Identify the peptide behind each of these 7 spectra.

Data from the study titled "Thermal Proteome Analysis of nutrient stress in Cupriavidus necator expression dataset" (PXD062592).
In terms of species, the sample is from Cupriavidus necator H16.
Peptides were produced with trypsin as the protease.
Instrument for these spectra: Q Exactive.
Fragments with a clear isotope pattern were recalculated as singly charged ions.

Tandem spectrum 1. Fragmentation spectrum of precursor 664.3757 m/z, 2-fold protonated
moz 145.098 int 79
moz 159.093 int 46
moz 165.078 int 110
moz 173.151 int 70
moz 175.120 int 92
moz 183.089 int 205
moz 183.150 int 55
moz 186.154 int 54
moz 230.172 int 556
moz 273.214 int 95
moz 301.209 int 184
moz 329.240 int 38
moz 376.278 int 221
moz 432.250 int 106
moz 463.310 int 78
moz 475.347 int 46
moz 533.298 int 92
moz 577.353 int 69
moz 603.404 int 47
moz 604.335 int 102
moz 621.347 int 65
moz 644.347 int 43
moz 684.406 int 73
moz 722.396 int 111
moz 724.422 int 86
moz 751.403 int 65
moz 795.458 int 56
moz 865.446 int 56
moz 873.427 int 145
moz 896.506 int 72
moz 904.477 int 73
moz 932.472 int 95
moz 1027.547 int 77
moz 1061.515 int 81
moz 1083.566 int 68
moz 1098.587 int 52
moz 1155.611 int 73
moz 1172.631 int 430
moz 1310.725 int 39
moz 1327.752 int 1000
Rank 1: (tmt)-AMTAFNSK(tmt)
Probability correct: 0.99
Calculated monoisotopic mass: 1326.7372 Da | Matched intensity: 57% | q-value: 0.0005 | Protein: DNA topoisomerase (topB, Q0K5G1)
Peaks accounted for:
moz 145.098 int 79 ion none
moz 159.093 int 46 ion none
moz 165.078 int 110 ion none
moz 173.151 int 70 ion none
moz 175.120 int 92 ion none
moz 183.089 int 205 ion none
moz 183.150 int 55 ion none
moz 186.154 int 54 ion none
moz 230.172 int 556 ion tag ion
moz 273.214 int 95 ion a1
moz 301.209 int 184 ion b1
moz 329.240 int 38 ion none
moz 376.278 int 221 ion y1
moz 432.250 int 106 ion b2
moz 463.310 int 78 ion y2
moz 475.347 int 46 ion none
moz 533.298 int 92 ion b3
moz 577.353 int 69 ion y3
moz 603.404 int 47 ion none
moz 604.335 int 102 ion b4
moz 621.347 int 65 ion none
moz 644.347 int 43 ion none
moz 684.406 int 73 ion none
moz 722.396 int 111 ion none
moz 724.422 int 86 ion y4
moz 751.403 int 65 ion b5
moz 795.458 int 56 ion y5
moz 865.446 int 56 ion b6
moz 873.427 int 145 ion none
moz 896.506 int 72 ion y6
moz 904.477 int 73 ion none
moz 932.472 int 95 ion none
moz 1027.547 int 77 ion y7
moz 1061.515 int 81 ion none
moz 1083.566 int 68 ion none
moz 1098.587 int 52 ion none
moz 1155.611 int 73 ion none
moz 1172.631 int 430 ion none
moz 1310.725 int 39 ion none
moz 1327.752 int 1000 ion prec

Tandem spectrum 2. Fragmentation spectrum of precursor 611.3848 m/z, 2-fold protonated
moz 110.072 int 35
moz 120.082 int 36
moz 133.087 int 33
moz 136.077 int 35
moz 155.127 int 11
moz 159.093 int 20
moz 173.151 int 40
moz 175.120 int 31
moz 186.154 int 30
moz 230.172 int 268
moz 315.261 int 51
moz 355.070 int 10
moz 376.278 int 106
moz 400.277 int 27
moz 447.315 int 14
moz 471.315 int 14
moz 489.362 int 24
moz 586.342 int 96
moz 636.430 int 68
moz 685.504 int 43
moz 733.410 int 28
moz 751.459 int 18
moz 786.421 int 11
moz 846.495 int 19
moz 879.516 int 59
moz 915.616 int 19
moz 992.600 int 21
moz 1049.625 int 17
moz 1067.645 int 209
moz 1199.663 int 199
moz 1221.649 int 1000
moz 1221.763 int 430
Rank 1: (tmt)-IGADFLK(tmt)
Probability correct: 0.99
Calculated monoisotopic mass: 1220.7535 Da | Matched intensity: 41% | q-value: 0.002 | Protein: Aminotransferase (tyrB1, Q0KCH9)
Peaks accounted for:
moz 110.072 int 35 ion none
moz 120.082 int 36 ion immonium F
moz 133.087 int 33 ion none
moz 136.077 int 35 ion none
moz 155.127 int 11 ion none
moz 159.093 int 20 ion none
moz 173.151 int 40 ion none
moz 175.120 int 31 ion none
moz 186.154 int 30 ion none
moz 230.172 int 268 ion tag ion
moz 315.261 int 51 ion a1
moz 355.070 int 10 ion none
moz 376.278 int 106 ion y1
moz 400.277 int 27 ion b2
moz 447.315 int 14 ion none
moz 471.315 int 14 ion b3
moz 489.362 int 24 ion y2
moz 586.342 int 96 ion b4
moz 636.430 int 68 ion y3
moz 685.504 int 43 ion none
moz 733.410 int 28 ion b5
moz 751.459 int 18 ion y4
moz 786.421 int 11 ion none
moz 846.495 int 19 ion b6
moz 879.516 int 59 ion y6
moz 915.616 int 19 ion none
moz 992.600 int 21 ion none
moz 1049.625 int 17 ion none
moz 1067.645 int 209 ion none
moz 1199.663 int 199 ion none
moz 1221.649 int 1000 ion none
moz 1221.763 int 430 ion prec

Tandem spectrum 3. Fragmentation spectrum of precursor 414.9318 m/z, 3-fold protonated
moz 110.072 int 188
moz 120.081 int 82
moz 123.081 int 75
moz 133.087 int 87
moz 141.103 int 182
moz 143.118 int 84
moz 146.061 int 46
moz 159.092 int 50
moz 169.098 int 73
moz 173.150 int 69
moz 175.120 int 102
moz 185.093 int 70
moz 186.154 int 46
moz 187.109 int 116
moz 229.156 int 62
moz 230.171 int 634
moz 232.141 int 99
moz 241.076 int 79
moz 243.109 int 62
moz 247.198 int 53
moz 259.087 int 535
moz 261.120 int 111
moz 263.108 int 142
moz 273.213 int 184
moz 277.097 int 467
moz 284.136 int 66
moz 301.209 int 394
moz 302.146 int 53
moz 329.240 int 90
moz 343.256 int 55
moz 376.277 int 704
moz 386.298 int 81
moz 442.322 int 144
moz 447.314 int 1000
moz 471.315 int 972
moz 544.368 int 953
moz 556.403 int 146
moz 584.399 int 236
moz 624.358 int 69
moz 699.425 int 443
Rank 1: (tmt)-ALGLDPAK(tmt)
Probability correct: 0.99
Calculated monoisotopic mass: 1241.7749 Da | Matched intensity: 66% | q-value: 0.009 | Protein: Beta-ketothiolase BktB (bktB, Q0KBP1)
Peaks accounted for:
moz 110.072 int 188 ion none
moz 120.081 int 82 ion none
moz 123.081 int 75 ion none
moz 133.087 int 87 ion none
moz 141.103 int 182 ion int PA-CO
moz 143.118 int 84 ion none
moz 146.061 int 46 ion none
moz 159.092 int 50 ion none
moz 169.098 int 73 ion int PA
moz 173.150 int 69 ion none
moz 175.120 int 102 ion none
moz 185.093 int 70 ion none
moz 186.154 int 46 ion none
moz 187.109 int 116 ion none
moz 229.156 int 62 ion none
moz 230.171 int 634 ion tag ion
moz 232.141 int 99 ion none
moz 241.076 int 79 ion none
moz 243.109 int 62 ion none
moz 247.198 int 53 ion none
moz 259.087 int 535 ion none
moz 261.120 int 111 ion none
moz 263.108 int 142 ion none
moz 273.213 int 184 ion a1
moz 277.097 int 467 ion none
moz 284.136 int 66 ion none
moz 301.209 int 394 ion b1
moz 302.146 int 53 ion none
moz 329.240 int 90 ion none
moz 343.256 int 55 ion none
moz 376.277 int 704 ion y1
moz 386.298 int 81 ion a2
moz 442.322 int 144 ion none
moz 447.314 int 1000 ion y2
moz 471.315 int 972 ion b3
moz 544.368 int 953 ion y3
moz 556.403 int 146 ion a4
moz 584.399 int 236 ion b4
moz 624.358 int 69 ion none
moz 699.425 int 443 ion b5

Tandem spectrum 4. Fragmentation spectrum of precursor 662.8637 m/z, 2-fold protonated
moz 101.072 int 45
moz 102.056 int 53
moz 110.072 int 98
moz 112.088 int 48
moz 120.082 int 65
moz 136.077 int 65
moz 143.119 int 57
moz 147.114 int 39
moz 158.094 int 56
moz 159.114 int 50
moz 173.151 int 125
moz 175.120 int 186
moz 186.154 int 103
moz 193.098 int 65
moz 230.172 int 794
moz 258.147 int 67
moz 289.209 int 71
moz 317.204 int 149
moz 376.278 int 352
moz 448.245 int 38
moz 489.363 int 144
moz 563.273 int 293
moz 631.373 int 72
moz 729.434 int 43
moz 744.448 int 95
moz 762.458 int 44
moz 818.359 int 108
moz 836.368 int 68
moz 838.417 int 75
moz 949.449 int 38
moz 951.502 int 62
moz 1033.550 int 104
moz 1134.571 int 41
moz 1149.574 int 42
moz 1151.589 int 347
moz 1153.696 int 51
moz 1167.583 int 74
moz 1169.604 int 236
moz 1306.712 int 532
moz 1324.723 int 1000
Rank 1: (tmt)-SM(ox)DQEIK(tmt)
Probability correct: 0.95
Calculated monoisotopic mass: 1323.7110 Da | Matched intensity: 48% | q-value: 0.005 | Protein: Succinate dehydrogenase flavoprotein subunit (sdhA, Q0K8F9)
Peaks accounted for:
moz 101.072 int 45 ion immonium Q
moz 102.056 int 53 ion immonium E
moz 110.072 int 98 ion none
moz 112.088 int 48 ion none
moz 120.082 int 65 ion none
moz 136.077 int 65 ion none
moz 143.119 int 57 ion none
moz 147.114 int 39 ion none
moz 158.094 int 56 ion none
moz 159.114 int 50 ion none
moz 173.151 int 125 ion none
moz 175.120 int 186 ion none
moz 186.154 int 103 ion none
moz 193.098 int 65 ion none
moz 230.172 int 794 ion tag ion
moz 258.147 int 67 ion none
moz 289.209 int 71 ion a1
moz 317.204 int 149 ion b1
moz 376.278 int 352 ion y1
moz 448.245 int 38 ion none
moz 489.363 int 144 ion y2
moz 563.273 int 293 ion none
moz 631.373 int 72 ion none
moz 729.434 int 43 ion y4-NH3
moz 744.448 int 95 ion none
moz 762.458 int 44 ion none
moz 818.359 int 108 ion b5-H2O
moz 836.368 int 68 ion b5
moz 838.417 int 75 ion none
moz 949.449 int 38 ion b6
moz 951.502 int 62 ion none
moz 1033.550 int 104 ion none
moz 1134.571 int 41 ion none
moz 1149.574 int 42 ion none
moz 1151.589 int 347 ion none
moz 1153.696 int 51 ion none
moz 1167.583 int 74 ion none
moz 1169.604 int 236 ion none
moz 1306.712 int 532 ion none
moz 1324.723 int 1000 ion prec

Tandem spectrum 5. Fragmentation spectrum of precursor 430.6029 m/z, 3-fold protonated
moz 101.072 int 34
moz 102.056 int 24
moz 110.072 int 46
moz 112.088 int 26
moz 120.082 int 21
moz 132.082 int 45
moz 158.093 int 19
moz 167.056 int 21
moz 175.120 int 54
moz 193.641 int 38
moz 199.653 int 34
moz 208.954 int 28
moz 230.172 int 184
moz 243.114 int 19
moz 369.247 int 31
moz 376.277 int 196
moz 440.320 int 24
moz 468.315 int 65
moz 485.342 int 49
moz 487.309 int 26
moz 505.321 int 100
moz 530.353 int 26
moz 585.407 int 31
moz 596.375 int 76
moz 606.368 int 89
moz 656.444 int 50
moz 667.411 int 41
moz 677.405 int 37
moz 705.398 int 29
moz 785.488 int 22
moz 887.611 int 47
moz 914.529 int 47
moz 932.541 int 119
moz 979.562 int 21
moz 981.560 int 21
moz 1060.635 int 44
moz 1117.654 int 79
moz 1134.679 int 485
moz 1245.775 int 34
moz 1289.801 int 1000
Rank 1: (tmt)-RVQATEK(tmt)
Probability correct: 0.99
Calculated monoisotopic mass: 1288.7869 Da | Matched intensity: 62% | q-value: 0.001 | Protein: DUF47 domain-containing protein (H16_A2274, Q0K9F0)
Peaks accounted for:
moz 101.072 int 34 ion immonium Q
moz 102.056 int 24 ion immonium E
moz 110.072 int 46 ion none
moz 112.088 int 26 ion immonium R-NH3
moz 120.082 int 21 ion none
moz 132.082 int 45 ion none
moz 158.093 int 19 ion none
moz 167.056 int 21 ion none
moz 175.120 int 54 ion none
moz 193.641 int 38 ion b1(2+)
moz 199.653 int 34 ion none
moz 208.954 int 28 ion none
moz 230.172 int 184 ion tag ion
moz 243.114 int 19 ion none
moz 369.247 int 31 ion none
moz 376.277 int 196 ion y1
moz 440.320 int 24 ion none
moz 468.315 int 65 ion b2-NH3
moz 485.342 int 49 ion b2
moz 487.309 int 26 ion y2-H2O
moz 505.321 int 100 ion y2
moz 530.353 int 26 ion none
moz 585.407 int 31 ion a3
moz 596.375 int 76 ion b3-NH3
moz 606.368 int 89 ion y3
moz 656.444 int 50 ion none
moz 667.411 int 41 ion b4-NH3
moz 677.405 int 37 ion y4
moz 705.398 int 29 ion none
moz 785.488 int 22 ion b5
moz 887.611 int 47 ion none
moz 914.529 int 47 ion b6
moz 932.541 int 119 ion none
moz 979.562 int 21 ion none
moz 981.560 int 21 ion none
moz 1060.635 int 44 ion none
moz 1117.654 int 79 ion none
moz 1134.679 int 485 ion none
moz 1245.775 int 34 ion none
moz 1289.801 int 1000 ion prec

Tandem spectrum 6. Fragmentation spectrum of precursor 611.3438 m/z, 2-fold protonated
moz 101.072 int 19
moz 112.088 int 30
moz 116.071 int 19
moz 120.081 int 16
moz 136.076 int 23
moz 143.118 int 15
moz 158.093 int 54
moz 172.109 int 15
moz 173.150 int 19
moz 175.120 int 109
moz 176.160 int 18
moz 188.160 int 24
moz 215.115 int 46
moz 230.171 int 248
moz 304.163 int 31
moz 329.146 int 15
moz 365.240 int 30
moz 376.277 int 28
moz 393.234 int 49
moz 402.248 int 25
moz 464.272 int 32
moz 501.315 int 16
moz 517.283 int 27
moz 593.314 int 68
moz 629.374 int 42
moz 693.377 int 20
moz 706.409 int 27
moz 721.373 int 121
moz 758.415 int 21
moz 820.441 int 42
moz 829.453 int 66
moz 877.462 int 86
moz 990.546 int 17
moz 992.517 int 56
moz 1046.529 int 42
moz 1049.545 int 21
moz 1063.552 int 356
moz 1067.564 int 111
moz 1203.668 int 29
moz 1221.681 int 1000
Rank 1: (tmt)-YAEQVGLGR
Probability correct: 0.99
Calculated monoisotopic mass: 1220.6716 Da | Matched intensity: 72% | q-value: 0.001 | Protein: DUF2950 domain-containing protein (H16_B2075, Q0JZG7)
Peaks accounted for:
moz 101.072 int 19 ion immonium Q
moz 112.088 int 30 ion immonium R-NH3
moz 116.071 int 19 ion none
moz 120.081 int 16 ion none
moz 136.076 int 23 ion immonium Y
moz 143.118 int 15 ion none
moz 158.093 int 54 ion y1-NH3
moz 172.109 int 15 ion none
moz 173.150 int 19 ion none
moz 175.120 int 109 ion y1
moz 176.160 int 18 ion none
moz 188.160 int 24 ion none
moz 215.115 int 46 ion y2-NH3
moz 230.171 int 248 ion tag ion
moz 304.163 int 31 ion none
moz 329.146 int 15 ion int AEQ
moz 365.240 int 30 ion a1
moz 376.277 int 28 ion none
moz 393.234 int 49 ion b1
moz 402.248 int 25 ion y4
moz 464.272 int 32 ion b2
moz 501.315 int 16 ion y5
moz 517.283 int 27 ion none
moz 593.314 int 68 ion b3
moz 629.374 int 42 ion y6
moz 693.377 int 20 ion a4
moz 706.409 int 27 ion none
moz 721.373 int 121 ion b4
moz 758.415 int 21 ion y7
moz 820.441 int 42 ion b5
moz 829.453 int 66 ion y8
moz 877.462 int 86 ion b6
moz 990.546 int 17 ion b7
moz 992.517 int 56 ion none
moz 1046.529 int 42 ion none
moz 1049.545 int 21 ion none
moz 1063.552 int 356 ion none
moz 1067.564 int 111 ion none
moz 1203.668 int 29 ion none
moz 1221.681 int 1000 ion prec

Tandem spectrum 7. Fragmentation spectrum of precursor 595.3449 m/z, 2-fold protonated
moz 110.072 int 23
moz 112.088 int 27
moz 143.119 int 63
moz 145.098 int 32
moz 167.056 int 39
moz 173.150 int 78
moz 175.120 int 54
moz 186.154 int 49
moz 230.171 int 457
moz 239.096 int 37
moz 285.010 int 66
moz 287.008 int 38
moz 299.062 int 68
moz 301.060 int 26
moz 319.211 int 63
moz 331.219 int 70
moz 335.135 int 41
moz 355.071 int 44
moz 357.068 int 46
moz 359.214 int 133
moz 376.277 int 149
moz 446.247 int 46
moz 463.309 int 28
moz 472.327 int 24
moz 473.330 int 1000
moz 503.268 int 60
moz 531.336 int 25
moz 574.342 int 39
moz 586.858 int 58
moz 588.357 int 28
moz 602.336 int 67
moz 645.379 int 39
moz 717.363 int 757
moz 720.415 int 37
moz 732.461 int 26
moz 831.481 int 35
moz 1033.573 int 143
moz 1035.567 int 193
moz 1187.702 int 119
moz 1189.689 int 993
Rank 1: (tmt)-ESGVDPK(tmt)
Probability correct: 0.99
Calculated monoisotopic mass: 1188.6756 Da | Matched intensity: 72% | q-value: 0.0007 | Protein: Probable extra-cytoplasmic solute receptor,putative component of transport system, tripartite tricarboxylate transport (TTT) family (H16_A3718, Q0K5E7)
Peaks accounted for:
moz 110.072 int 23 ion none
moz 112.088 int 27 ion none
moz 143.119 int 63 ion none
moz 145.098 int 32 ion none
moz 167.056 int 39 ion none
moz 173.150 int 78 ion none
moz 175.120 int 54 ion none
moz 186.154 int 49 ion none
moz 230.171 int 457 ion tag ion
moz 239.096 int 37 ion none
moz 285.010 int 66 ion none
moz 287.008 int 38 ion none
moz 299.062 int 68 ion none
moz 301.060 int 26 ion none
moz 319.211 int 63 ion none
moz 331.219 int 70 ion a1
moz 335.135 int 41 ion none
moz 355.071 int 44 ion none
moz 357.068 int 46 ion none
moz 359.214 int 133 ion b1
moz 376.277 int 149 ion y1
moz 446.247 int 46 ion b2
moz 463.309 int 28 ion none
moz 472.327 int 24 ion none
moz 473.330 int 1000 ion y2
moz 503.268 int 60 ion b3
moz 531.336 int 25 ion none
moz 574.342 int 39 ion a4
moz 586.858 int 58 ion none
moz 588.357 int 28 ion y3
moz 602.336 int 67 ion b4
moz 645.379 int 39 ion none
moz 717.363 int 757 ion b5
moz 720.415 int 37 ion none
moz 732.461 int 26 ion none
moz 831.481 int 35 ion y6
moz 1033.573 int 143 ion none
moz 1035.567 int 193 ion none
moz 1187.702 int 119 ion none
moz 1189.689 int 993 ion prec